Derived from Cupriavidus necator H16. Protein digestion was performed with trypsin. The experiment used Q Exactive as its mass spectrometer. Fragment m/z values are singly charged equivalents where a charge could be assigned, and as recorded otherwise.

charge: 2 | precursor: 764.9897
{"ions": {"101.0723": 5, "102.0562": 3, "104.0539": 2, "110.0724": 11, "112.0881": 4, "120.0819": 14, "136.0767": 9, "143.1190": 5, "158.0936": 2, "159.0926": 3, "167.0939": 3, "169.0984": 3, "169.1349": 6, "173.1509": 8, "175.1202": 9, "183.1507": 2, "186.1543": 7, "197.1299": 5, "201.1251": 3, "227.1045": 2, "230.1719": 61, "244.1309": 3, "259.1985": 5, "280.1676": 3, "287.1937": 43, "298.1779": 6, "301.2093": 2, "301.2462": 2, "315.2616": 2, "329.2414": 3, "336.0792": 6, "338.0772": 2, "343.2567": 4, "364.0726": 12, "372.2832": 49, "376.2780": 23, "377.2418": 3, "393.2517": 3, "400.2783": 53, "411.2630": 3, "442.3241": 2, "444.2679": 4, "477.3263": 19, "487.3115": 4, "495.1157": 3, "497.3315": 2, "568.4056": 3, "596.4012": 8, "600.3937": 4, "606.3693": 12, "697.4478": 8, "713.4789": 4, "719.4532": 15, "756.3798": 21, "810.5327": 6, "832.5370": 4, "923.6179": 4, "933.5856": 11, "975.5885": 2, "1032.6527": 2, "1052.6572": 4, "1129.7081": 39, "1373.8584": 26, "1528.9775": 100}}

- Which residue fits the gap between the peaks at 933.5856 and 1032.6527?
  Gap of 99.0671 observed, consistent with residue mass 99.0684 for valine (V).

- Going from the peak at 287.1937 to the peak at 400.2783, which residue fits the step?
  The spacing of 113.0846 matches leucine or isoleucine (L/I), whose residue mass is 113.0841.

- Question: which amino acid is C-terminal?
  Lysine (K).

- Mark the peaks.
  y1 376.28
y2 477.33
y3 606.37
y4 719.45
y5 832.54
y6 933.59
y7 1032.65
y8 1129.71
b1 287.19
b2 400.28
b3 497.33
b4 596.40
b5 697.45
b6 810.53
b7 923.62
b8 1052.66
a1 259.20
a2 372.28
a4 568.41
prec 1528.98
internal PV-CO 169.13
internal PV 197.13
internal VT 201.13
internal PVT-H2O 280.17
internal PVT 298.18
internal IPVT 411.26
imm E 102.06
cleaved tag 230.17

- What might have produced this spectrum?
  [TMT6plex]-GIPVTILETK[TMT6plex]
Confidence: 99%

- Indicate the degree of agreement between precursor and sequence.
  The expected m/z is 764.9894, making the error +0.4 ppm.